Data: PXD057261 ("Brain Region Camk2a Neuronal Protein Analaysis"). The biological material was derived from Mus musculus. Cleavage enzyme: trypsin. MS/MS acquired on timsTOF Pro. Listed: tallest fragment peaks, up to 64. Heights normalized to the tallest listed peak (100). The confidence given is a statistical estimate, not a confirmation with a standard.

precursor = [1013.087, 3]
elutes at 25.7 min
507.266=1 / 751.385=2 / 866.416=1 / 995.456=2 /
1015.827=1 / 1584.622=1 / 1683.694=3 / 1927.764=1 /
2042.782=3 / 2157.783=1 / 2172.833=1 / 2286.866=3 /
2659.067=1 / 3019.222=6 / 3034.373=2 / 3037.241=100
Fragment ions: 507.266 -> y5 | 751.385 -> y7 | 866.416 -> y8 | 995.456 -> b9 | 1584.622 -> b14 | 1683.694 -> b15 | 1927.764 -> b17 | 2042.782 -> b18 | 2157.783 -> y19 | 2286.866 -> b20 | 2659.067 -> b24 | 3037.241 -> prec
Rank 1: STRPFSGFDPDDM(+15.99)DVDEDEDPFGAFGR
Match probability: 90%
Could also be: nothing close
Modified residues: oxidation on M13 | Formula: C130H181N33O50S | Explained intensity: 91% | Bonds covered: 10 of 26 | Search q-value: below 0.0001 | Taxon: Mus musculus